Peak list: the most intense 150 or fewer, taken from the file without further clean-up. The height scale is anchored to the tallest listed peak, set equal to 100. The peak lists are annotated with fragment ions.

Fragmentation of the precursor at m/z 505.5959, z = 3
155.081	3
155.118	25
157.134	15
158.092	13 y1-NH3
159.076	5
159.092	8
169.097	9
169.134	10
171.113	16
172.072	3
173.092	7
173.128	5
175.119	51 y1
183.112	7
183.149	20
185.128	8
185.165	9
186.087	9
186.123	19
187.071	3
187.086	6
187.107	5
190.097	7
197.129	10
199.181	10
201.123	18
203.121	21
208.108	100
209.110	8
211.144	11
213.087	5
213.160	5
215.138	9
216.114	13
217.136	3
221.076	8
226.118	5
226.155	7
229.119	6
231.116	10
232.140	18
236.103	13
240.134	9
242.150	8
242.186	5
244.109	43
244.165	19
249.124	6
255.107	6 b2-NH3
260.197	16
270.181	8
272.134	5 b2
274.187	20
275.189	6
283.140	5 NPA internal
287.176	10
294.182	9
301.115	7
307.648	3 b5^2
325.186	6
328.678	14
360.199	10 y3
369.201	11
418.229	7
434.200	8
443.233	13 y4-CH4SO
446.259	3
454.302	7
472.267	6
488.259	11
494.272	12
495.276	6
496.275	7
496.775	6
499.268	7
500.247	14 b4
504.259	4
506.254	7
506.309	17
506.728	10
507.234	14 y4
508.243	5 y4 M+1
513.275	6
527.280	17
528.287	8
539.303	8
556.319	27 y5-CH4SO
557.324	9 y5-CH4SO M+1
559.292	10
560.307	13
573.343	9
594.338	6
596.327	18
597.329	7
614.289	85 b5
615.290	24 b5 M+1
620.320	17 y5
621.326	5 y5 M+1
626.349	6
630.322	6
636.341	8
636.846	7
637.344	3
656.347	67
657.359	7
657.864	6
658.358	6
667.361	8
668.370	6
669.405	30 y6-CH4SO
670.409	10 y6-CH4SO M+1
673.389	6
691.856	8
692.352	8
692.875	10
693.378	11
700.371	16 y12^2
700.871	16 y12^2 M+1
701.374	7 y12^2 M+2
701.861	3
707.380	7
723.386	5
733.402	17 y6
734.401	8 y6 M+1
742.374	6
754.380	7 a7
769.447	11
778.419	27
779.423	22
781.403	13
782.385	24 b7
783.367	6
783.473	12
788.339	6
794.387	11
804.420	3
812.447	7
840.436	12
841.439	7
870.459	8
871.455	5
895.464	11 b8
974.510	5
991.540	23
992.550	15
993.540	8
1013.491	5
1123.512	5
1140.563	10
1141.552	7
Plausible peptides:
1. DRLDNPAILM[+15.9949]GQR, 99%
Mods: oxidation on M10
Molecular formula: C62H107N21O21S
Precursor mass error: -0.8 ppm
Share of listed intensity explained: 25%
Bonds covered: 9 of 12
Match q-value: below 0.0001
Source protein: Hydrolase, NUDIX family (SPO2759, Q5LPU0)
Protein positions: 21-33
Species: Ruegeria pomeroyi
Order not fixed by the main ion series: L3-D4, P6-A7, G11-Q12
Further peaks fit a co-eluting peptide: IQDRPMVINGEIK, 3+, precursor 504.94. Ions: 242.150 b2, 260.197 y2, 446.259 y4, 513.275 b4, 560.307 y5, 673.389 y6, 840.436 b7

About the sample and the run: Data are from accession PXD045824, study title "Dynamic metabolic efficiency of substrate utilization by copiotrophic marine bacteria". The study covers Alteromonas macleodii and Ruegeria pomeroyi DSS-3. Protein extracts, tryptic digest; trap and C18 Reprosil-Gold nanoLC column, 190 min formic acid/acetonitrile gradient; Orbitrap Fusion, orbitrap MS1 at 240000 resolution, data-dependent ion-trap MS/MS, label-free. Sample details: strain: DSS-3; material: cells; medium: glucose + acetate. The proteins underwent trypsin digestion. What were the spectra measured on? Orbitrap Fusion.